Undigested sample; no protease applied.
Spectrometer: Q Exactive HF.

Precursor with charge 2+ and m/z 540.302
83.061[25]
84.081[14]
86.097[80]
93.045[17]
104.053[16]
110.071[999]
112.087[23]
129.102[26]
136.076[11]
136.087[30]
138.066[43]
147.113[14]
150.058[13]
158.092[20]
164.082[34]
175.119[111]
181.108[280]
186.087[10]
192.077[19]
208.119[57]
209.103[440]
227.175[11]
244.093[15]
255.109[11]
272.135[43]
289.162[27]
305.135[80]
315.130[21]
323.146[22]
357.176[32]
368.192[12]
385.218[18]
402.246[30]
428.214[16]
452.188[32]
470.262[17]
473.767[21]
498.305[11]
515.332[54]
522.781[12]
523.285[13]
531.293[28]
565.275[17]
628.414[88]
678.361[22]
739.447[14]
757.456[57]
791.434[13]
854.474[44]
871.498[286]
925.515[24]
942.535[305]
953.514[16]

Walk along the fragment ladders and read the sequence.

The uncharged mass of the precursor at m/z 540.302 (2+) is 1078.589 Da.

The y series goes from the C-terminus, and its starting value is water plus a proton (19.018):
y1 175.119: +156.101 = R
y2 289.162: +114.043 = N
y3 402.246: +113.084 = L/I
y4 515.332: +113.086 = L/I
y5 628.414: +113.082 = L/I
y6 757.456: +129.042 = E
y7 871.498: +114.042 = N
y8 942.535: +71.037 = A
Whole peptide (MH+) minus the last y ion: 137.06 = H

The b series is read from the N-terminus and starts from a proton (1.007):
b2 209.103: +208.096 = a gap that may be A + H (this step gives no order)
b3 323.146: +114.043 = N
b4 452.188: +129.042 = E
b5 565.275: +113.087 = L/I
b6 678.361: +113.086 = L/I
b7 791.434: +113.073 = L/I
Going from the last b ion to the whole peptide (MH+ minus water): 270.15 = a gap that may be N + R (this step gives no order)

Peptide matched to the spectrum: HANELLLNR, computed mass 1078.588 Da. Note that the steps do not separate L from I.

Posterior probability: 0.99
Ions assigned:
mz,ion
175.119,y1
289.162,y2
402.246,y3
515.332,y4
628.414,y5
757.456,y6
871.498,y7
942.535,y8
209.103,b2
323.146,b3
452.188,b4
565.275,b5
678.361,b6
791.434,b7
158.092,y1-NH3
272.135,y2-NH3
385.218,y3-NH3
498.305,y4-NH3
739.447,y6-H2O
854.474,y7-NH3
925.515,y8-NH3
305.135,b3-H2O
181.108,a2
531.293,p-H2O²⁺
186.087,AN internal
227.175,LL internal
244.093,NE internal
315.130,ANE internal
357.176,NEL internal
428.214,ANEL internal
470.262,NELL internal
86.097,imm. L/I
110.071,imm. H
112.087,imm. R-NH3